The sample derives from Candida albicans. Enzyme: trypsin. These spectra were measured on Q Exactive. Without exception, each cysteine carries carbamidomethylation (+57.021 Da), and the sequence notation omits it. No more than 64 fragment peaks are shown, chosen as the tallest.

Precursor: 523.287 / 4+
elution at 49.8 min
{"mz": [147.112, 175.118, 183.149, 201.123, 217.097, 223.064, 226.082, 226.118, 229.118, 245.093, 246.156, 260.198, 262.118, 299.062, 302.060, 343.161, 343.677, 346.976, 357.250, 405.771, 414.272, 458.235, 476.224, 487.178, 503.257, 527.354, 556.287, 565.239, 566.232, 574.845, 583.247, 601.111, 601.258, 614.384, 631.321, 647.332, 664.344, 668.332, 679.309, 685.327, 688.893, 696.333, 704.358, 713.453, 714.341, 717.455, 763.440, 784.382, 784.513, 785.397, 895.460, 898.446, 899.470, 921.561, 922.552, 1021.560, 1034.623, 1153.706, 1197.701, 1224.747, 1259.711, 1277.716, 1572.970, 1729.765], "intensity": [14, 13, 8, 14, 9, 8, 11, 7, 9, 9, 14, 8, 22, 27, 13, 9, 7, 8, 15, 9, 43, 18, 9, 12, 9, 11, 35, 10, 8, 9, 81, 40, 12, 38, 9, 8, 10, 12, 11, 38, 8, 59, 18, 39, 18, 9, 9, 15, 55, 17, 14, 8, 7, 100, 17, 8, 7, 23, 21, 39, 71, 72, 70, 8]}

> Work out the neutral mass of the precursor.
2089.119 Da; that is (m/z − 1.00728) times 4.

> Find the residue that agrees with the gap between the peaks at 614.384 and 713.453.
A difference of 99.069 is observed; it matches valine (V), residue mass 99.068.

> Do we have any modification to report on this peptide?
No, none to report.

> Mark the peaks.
147.11	y1
201.12	SI internal
226.08	b2-H2O
229.12	DL internal
260.20	y2
343.16	VEN internal
357.25	y3
414.27	y4
527.35	y5
574.85	y11++
583.25	b5-H2O
601.26	b5
614.38	y6
688.89	y13++
696.33	b6-H2O
713.45	y7
714.34	b6
921.56	y9
1034.62	y10
1259.71	y12-H2O
1277.72	y12

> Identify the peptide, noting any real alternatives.
#1 ENNKDLVENIHAVSIGPLK - confident, 99%